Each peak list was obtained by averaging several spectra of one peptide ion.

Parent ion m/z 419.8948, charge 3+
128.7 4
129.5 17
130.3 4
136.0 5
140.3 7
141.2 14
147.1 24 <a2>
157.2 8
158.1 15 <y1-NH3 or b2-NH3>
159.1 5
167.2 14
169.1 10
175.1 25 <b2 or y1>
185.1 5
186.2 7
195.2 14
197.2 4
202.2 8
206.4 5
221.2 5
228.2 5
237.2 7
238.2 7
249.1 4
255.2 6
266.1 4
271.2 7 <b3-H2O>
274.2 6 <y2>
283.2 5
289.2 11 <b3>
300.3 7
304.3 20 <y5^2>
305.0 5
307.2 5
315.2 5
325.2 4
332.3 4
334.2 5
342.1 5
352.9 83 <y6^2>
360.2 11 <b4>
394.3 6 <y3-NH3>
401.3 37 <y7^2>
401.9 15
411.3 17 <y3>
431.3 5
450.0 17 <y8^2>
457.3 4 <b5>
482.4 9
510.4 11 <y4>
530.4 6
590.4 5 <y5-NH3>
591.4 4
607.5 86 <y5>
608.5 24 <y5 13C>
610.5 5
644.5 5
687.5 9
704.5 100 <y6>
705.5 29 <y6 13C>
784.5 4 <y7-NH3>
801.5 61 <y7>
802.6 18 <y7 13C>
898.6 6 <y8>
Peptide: SSNAPPPPVHVR
Conf.: 99%
PTMs: none; Molecular formula: C55H88N18O16; Explained intensity: 70%; Stretches of unproven order: S1-N3, V11-R12

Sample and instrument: Sample organism: Zea mays. MS2 fragmentation method: HCD. MS2 resolution: low (0.5 m/z tolerance).